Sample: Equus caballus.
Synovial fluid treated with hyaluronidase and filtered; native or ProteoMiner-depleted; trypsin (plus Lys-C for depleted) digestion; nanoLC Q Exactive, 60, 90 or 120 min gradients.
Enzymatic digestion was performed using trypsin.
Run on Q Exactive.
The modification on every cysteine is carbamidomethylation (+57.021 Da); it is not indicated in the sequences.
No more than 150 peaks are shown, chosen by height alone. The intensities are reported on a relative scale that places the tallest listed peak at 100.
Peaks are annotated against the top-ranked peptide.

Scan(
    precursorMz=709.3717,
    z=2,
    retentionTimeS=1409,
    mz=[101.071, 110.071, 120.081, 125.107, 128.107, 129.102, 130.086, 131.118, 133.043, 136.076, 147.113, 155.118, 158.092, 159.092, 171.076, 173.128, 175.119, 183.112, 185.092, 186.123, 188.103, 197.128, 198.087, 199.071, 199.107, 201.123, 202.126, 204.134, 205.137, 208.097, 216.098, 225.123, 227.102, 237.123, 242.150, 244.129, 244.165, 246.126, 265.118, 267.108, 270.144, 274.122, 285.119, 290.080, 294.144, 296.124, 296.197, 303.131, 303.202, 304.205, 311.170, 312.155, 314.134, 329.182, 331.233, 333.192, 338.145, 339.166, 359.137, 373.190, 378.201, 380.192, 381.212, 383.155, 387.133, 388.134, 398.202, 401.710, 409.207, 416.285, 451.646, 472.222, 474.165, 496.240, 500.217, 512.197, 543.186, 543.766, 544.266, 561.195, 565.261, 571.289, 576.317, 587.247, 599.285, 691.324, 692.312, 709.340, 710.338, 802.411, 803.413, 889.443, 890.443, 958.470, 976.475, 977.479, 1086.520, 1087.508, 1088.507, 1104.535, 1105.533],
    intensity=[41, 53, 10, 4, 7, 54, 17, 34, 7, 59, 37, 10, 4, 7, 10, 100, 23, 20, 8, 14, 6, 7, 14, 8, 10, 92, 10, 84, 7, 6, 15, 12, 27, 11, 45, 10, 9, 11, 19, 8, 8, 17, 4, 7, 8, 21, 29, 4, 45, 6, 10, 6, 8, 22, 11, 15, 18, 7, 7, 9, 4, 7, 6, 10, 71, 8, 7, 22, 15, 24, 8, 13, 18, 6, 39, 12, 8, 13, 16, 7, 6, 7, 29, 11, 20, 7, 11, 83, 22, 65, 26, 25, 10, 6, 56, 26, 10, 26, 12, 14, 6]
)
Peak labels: 101.07 = Imm-Q | 129.10 = y1-H2O | 130.09 = y1-NH3 | 133.04 = Imm-C(cam) | 147.11 = y1 | 173.13 = a2 | 183.11 = b2-H2O | 185.09 = int SP | 186.12 = y2-H2O | 188.10 = int QS-CO | 198.09 = int QS-H2O | 199.11 = int PE-CO | 201.12 = b2 | 202.13 = b2 M+1 | 204.13 = y2 | 205.14 = y2 M+1 | 216.10 = int QS | 227.10 = int PE | 242.15 = int IQ | 246.13 = int CI-CO | 274.12 = int CI | 285.12 = int QSS-H2O | 290.08 = int EC | 296.12 = int SPE-H2O | 296.20 = b3-H2O | 303.13 = int QSS | 303.20 = y3 | 304.21 = y3 M+1 | 311.17 = int SIQ-H2O | 314.13 = int SPE | 329.18 = int SIQ | 373.19 = int CIV | 387.13 = int PEC | 388.13 = int PEC M+1 | 401.71 = y7 2+ | 416.29 = y4 | 474.17 = int SPEC | 500.22 = int PECI | 543.77 = y10-H2O 2+ | 544.27 = y10-H2O 2+ M+1 | 576.32 = y5 | 599.29 = int PECIV | 802.41 = y7 | 803.41 = y7 M+1 | 889.44 = y8 | 890.44 = y8 M+1 | 958.47 = y9-H2O | 976.48 = y9 | 977.48 = y9 M+1 | 1086.52 = y10-H2O | 1087.51 = y10-NH3 | 1088.51 = y10-NH3 M+1 | 1104.54 = y10 | 1105.53 = y10 M+1
Possible peptides:
- LSIQSSPECIVGK | high
Modified residues: only the fixed ones | Molecular formula: C60H104N16O21S | Precursor error: +0.4 ppm | Intensity explained: 68% | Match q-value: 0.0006 | From protein: Coagulation factor XIII A chain (F13A1, F6UZI2) | Residues: 145-157 | Measured neutral mass: 1416.729 Da